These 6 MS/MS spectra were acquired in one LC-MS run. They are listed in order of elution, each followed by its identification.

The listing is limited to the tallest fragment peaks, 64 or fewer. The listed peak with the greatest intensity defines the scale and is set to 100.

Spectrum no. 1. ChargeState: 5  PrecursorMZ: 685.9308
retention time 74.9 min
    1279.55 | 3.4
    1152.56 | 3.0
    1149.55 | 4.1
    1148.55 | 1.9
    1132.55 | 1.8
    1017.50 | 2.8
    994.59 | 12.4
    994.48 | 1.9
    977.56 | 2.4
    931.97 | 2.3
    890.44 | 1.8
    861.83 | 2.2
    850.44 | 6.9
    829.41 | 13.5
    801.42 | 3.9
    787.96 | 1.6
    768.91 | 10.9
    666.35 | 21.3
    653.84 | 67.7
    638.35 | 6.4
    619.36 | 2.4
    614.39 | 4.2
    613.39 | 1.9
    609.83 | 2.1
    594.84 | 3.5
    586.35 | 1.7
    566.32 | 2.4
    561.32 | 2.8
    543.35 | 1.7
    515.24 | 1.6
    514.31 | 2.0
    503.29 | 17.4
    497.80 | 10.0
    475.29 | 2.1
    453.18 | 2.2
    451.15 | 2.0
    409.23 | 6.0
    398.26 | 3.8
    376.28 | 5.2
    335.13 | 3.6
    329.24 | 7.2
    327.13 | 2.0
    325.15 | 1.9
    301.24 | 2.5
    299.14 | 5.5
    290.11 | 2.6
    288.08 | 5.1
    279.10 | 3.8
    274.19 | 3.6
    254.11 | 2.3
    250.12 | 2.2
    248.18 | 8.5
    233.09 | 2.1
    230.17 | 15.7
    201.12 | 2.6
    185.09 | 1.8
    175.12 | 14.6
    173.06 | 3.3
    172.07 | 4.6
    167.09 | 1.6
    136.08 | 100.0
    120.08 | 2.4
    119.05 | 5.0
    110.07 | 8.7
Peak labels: {"175.12": "y1 +R", "409.23": "y3 +PH", "994.59": "y6 +PMK[+229.1629]", "497.80": "y6²⁺", "566.32": "y7²⁺ +H", "594.84": "y8²⁺ +G", "768.91": "y11²⁺ +YGQ", "850.44": "y12²⁺ +Y", "931.97": "y13²⁺ +Y", "1017.50": "y15²⁺ +GN", "329.24": "b1 +[+229.1629]-V", "503.29": "b2 +C[+71.0371]", "666.35": "b3 +Y", "829.41": "b4 +Y", "1279.55": "b8", "977.56": "y6-NH3", "301.24": "a1", "475.29": "a2", "638.35": "a3", "801.42": "a4", "172.07": "int. GN", "173.06": "int. DG", "279.10": "int. YD", "288.08": "int. DGD", "299.14": "int. YY-CO", "327.13": "int. YY", "335.13": "int. GNY", "451.15": "int. YDGD", "586.35": "int. PMK[+229.1629]", "110.07": "imm(H)", "136.08": "imm(Y)", "230.17": "tag ion"}
Leading candidate: [+229.1629]-VC[+71.0371]YYYDGDIGNYYYGQGHPMK[+229.1629]PHR (confidence 90%)
From protein: Histone deacetylase 2 (HDAC2, Q92769)
Residues: 12-35
Organism: Homo sapiens
Observed mass: 3424.618 Da

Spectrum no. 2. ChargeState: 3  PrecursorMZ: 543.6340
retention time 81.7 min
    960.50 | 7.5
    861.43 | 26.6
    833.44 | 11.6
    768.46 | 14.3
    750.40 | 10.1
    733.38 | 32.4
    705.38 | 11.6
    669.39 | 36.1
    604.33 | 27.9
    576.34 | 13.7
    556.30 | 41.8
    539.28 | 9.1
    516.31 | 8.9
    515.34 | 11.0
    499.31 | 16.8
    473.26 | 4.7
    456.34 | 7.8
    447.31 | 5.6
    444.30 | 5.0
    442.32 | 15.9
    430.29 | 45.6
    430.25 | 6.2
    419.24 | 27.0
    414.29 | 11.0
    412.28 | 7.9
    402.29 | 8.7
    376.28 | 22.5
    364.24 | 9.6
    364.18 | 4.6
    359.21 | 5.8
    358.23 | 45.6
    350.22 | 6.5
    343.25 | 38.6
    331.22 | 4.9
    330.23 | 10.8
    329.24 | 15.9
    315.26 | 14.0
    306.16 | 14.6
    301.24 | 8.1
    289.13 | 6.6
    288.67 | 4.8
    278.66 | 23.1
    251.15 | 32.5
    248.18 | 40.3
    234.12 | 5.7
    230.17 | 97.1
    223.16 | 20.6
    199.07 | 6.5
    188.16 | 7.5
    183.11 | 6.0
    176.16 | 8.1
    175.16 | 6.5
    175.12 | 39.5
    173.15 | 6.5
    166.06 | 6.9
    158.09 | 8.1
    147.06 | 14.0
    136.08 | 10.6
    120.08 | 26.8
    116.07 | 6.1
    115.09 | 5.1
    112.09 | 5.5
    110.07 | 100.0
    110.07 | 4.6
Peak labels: {"175.12": "y1 +R", "306.16": "y2 +M", "419.24": "y3 +I", "556.30": "y4 +H", "278.66": "y4²⁺", "669.39": "y5 +L", "768.46": "y6 +V", "343.25": "b1 +[+229.1629]-L", "430.29": "b2 +S", "604.33": "b3 +C[+71.0371]", "733.38": "b4 +E", "861.43": "b5 +Q", "960.50": "b6 +V", "158.09": "y1-NH3", "289.13": "y2-NH3", "539.28": "y4-NH3", "412.28": "b2-H2O", "315.26": "a1", "402.29": "a2", "576.34": "a3", "705.38": "a4", "833.44": "a5", "223.16": "int. LH-CO", "251.15": "int. LH", "350.22": "int. VLH", "364.24": "int. LHI", "110.07": "imm(H)", "112.09": "imm(R-NH3)", "230.17": "tag ion"}
Leading candidate: [+229.1629]-LSC[+71.0371]EQVLHIMR (confidence 90%)
From protein: Serine/threonine-protein kinase SMG1 (SMG1, Q96Q15)
Residues: 2394-2404
Organism: Homo sapiens
Observed mass: 1627.880 Da

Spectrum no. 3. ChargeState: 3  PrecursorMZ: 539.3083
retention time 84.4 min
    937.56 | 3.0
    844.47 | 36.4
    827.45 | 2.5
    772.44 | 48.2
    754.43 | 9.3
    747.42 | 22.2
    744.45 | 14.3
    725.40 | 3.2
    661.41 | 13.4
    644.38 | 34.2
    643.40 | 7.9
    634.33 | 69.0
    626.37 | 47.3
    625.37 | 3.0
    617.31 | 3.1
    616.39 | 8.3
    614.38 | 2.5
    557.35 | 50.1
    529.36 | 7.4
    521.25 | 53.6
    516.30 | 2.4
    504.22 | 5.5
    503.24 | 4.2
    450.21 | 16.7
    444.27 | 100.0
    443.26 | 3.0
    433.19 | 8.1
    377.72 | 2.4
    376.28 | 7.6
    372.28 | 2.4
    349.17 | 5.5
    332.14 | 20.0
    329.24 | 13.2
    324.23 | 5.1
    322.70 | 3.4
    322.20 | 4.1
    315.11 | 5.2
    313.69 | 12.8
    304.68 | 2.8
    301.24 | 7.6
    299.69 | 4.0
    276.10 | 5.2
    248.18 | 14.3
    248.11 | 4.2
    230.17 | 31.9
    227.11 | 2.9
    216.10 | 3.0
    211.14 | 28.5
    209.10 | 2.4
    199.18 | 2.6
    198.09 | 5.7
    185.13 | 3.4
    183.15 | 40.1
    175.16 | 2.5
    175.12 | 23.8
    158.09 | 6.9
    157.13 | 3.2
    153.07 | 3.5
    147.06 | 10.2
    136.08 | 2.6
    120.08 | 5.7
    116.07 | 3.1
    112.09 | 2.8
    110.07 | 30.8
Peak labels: {"175.12": "y1 +R", "349.17": "y2 +C[+71.0371]", "450.21": "y3 +T", "521.25": "y4 +A", "634.33": "y5 +I", "747.42": "y6 +L", "844.47": "y7 +P", "329.24": "b1 +[+229.1629]-V", "444.27": "b2 +D", "557.35": "b3 +L", "644.38": "b4 +S", "772.44": "b5 +Q", "158.09": "y1-NH3", "332.14": "y2-NH3", "433.19": "y3-NH3", "503.24": "y4-H2O", "504.22": "y4-NH3", "617.31": "y5-NH3", "827.45": "y7-NH3", "626.37": "b4-H2O", "754.43": "b5-H2O", "301.24": "a1", "529.36": "a3", "616.39": "a4", "744.45": "a5", "157.13": "int. IA-CO", "183.15": "int. PL-CO", "185.13": "int. IA", "198.09": "int. SQ-H2O", "211.14": "int. PL", "216.10": "int. SQ", "248.11": "int. TC[+71.0371]-CO", "276.10": "int. TC[+71.0371]", "324.23": "int. PLI", "112.09": "imm(R-NH3)", "230.17": "tag ion"}
Leading candidate: [+229.1629]-VDLSQPLIATC[+71.0371]R (confidence 90%)
From protein: Thiosulfate sulfurtransferase (TST, Q16762)
Residues: 238-249
Organism: Homo sapiens
Observed mass: 1614.903 Da

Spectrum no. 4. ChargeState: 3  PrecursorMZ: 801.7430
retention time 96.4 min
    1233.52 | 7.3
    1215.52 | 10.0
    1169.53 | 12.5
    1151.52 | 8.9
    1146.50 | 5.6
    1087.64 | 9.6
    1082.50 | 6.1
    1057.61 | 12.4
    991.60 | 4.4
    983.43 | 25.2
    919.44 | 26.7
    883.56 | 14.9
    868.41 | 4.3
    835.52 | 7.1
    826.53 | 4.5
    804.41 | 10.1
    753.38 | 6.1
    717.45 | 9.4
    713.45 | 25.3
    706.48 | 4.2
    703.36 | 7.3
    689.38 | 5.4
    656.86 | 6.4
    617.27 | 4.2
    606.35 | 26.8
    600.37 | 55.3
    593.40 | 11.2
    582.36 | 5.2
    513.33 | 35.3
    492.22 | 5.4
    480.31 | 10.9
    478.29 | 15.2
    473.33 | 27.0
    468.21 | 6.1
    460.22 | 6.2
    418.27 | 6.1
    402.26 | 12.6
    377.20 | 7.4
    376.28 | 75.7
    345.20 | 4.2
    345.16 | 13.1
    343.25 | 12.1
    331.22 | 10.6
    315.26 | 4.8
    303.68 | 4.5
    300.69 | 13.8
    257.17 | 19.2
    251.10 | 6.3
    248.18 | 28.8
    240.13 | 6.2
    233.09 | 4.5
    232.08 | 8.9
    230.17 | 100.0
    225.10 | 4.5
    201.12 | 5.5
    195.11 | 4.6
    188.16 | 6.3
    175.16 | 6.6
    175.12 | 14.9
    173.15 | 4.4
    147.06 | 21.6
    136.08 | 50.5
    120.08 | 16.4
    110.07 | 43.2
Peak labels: {"376.28": "y1 +K[+229.1629]", "513.33": "y2 +H", "257.17": "y2²⁺", "600.37": "y3 +S", "300.69": "y3²⁺", "713.45": "y4 +I", "826.53": "y5 +L", "883.56": "y6 +G", "1057.61": "y7 +C[+71.0371]", "331.22": "b1 +[+229.1629]-T", "478.29": "b2 +F", "606.35": "b3 +Q", "753.38": "b4 +M[+15.9949]", "868.41": "b5 +D", "983.43": "b6 +D", "1146.50": "b7 +Y", "1233.52": "b8 +S", "582.36": "y3-H2O", "689.38": "b4-CH4SO", "804.41": "b5-CH4SO", "919.44": "b6-CH4SO", "1082.50": "b7-CH4SO", "1169.53": "b8-CH4SO", "1215.52": "b8-H2O", "201.12": "int. SL", "225.10": "int. SH", "232.08": "int. C[+71.0371]G", "233.09": "int. YS-H2O", "251.10": "int. YS", "345.16": "int. LC[+71.0371]G", "110.07": "imm(H)", "120.08": "imm(F)", "136.08": "imm(Y)", "230.17": "tag ion"}
Leading candidate: [+229.1629]-TFQM[+15.9949]DDYSLC[+71.0371]GLISHK[+229.1629] (confidence 90%)
From protein: von Willebrand factor A domain-containing protein 5A (VWA5A, O00534)
Residues: 654-669
Organism: Homo sapiens
Observed mass: 2402.207 Da

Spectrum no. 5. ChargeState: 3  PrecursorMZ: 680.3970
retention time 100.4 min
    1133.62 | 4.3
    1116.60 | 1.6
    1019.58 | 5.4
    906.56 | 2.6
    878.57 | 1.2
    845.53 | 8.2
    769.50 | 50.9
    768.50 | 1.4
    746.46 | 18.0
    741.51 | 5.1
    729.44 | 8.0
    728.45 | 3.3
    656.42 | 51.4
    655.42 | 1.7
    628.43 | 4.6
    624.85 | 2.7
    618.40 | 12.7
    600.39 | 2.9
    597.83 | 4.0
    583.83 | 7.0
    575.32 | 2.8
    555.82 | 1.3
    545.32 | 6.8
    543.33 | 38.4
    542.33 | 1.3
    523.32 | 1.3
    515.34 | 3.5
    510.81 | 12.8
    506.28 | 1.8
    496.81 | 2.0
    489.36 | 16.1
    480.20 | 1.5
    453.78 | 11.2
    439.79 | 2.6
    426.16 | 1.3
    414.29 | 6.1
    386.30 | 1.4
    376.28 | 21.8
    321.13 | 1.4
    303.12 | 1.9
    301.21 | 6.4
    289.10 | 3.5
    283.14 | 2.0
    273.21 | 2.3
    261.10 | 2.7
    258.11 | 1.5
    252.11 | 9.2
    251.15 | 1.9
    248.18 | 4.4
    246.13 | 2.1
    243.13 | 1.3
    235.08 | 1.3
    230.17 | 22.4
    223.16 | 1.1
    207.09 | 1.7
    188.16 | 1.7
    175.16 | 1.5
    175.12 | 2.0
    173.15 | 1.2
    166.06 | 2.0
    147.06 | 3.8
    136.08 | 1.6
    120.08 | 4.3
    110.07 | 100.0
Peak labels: {"376.28": "y1 +K[+229.1629]", "489.36": "y2 +L", "618.40": "y3 +E", "746.46": "y4 +Q", "845.53": "y5 +V", "1019.58": "y6 +C[+71.0371]", "1133.62": "y7 +N", "301.21": "b1 +[+229.1629]-A", "414.29": "b2 +L", "543.33": "b3 +E", "656.42": "b4 +L", "769.50": "b5 +L", "906.56": "b6 +H", "453.78": "b6²⁺", "510.81": "b7²⁺ +N", "597.83": "b8²⁺ +C[+71.0371]", "600.39": "y3-H2O", "728.45": "y4-H2O", "729.44": "y4-NH3", "1116.60": "y7-NH3", "273.21": "a1", "386.30": "a2", "515.34": "a3", "628.43": "a4", "741.51": "a5", "878.57": "a6", "223.16": "int. LH-CO", "243.13": "int. LE", "251.15": "int. LH", "252.11": "int. HN", "258.11": "int. QE", "261.10": "int. NC[+71.0371]-CO", "289.10": "int. NC[+71.0371]", "426.16": "int. HNC[+71.0371]", "110.07": "imm(H)", "230.17": "tag ion"}
Leading candidate: [+229.1629]-ALELLHNC[+71.0371]VQELK[+229.1629] (confidence 90%)
From protein: Trafficking protein particle complex subunit 10 (TRAPPC10, P48553)
Residues: 331-343
Organism: Homo sapiens
Observed mass: 2038.169 Da

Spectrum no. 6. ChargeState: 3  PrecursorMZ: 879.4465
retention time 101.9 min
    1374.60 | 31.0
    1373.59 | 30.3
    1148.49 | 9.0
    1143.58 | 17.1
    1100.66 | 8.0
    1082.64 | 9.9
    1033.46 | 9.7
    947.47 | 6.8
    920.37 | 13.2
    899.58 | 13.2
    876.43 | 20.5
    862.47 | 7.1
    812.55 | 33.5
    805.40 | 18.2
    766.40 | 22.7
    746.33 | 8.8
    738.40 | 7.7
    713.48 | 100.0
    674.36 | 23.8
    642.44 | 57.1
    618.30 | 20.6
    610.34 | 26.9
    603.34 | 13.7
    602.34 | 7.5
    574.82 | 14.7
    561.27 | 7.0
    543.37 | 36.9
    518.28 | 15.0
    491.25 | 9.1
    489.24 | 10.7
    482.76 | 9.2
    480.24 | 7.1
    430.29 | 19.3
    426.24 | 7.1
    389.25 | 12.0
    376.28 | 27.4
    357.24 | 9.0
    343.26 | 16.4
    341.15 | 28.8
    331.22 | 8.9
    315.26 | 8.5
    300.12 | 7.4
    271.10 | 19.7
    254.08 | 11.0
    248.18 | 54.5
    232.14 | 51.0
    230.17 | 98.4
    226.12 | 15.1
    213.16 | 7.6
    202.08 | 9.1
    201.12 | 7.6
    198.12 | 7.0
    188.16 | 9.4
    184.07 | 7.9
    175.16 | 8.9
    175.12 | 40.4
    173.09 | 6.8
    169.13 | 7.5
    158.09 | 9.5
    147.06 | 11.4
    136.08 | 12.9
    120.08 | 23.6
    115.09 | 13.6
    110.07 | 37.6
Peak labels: {"175.12": "y1 +R", "232.14": "y2 +G", "489.24": "y5 +AAD", "343.26": "b1 +[+229.1629]-L", "430.29": "b2 +S", "543.37": "b3 +L", "642.44": "b4 +V", "713.48": "b5 +A", "812.55": "b6 +V", "899.58": "b7 +S", "1100.66": "b9 +NS", "158.09": "y1-NH3", "746.33": "y7-CH4SO", "920.37": "y8-CH4SO", "1033.46": "y9-CH4SO", "1148.49": "y10-CH4SO", "1373.59": "y12-CH4SO", "1082.64": "b9-H2O", "315.26": "a1", "341.15": "int. PQD", "230.17": "tag ion", "1374.60": "y12-CH4SO iso1"}
Leading candidate: [+229.1629]-LSLVAVSNSVPQDIC[+71.0371]C[+71.0371]M[+15.9949]AADGR (confidence 90%)
From protein: WD repeat-containing protein 36 (WDR36, Q8NI36)
Residues: 58-79
Organism: Homo sapiens
Observed mass: 2635.318 Da

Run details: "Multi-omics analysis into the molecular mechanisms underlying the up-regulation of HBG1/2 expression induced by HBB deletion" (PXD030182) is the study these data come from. The material is from Homo sapiens. Sample conditions: strain: HUDEP2; material: cells; mixed conditions: wild type and HBB knockout. The protease used was trypsin. Spectra from LTQ Orbitrap, fragmentation method HCD.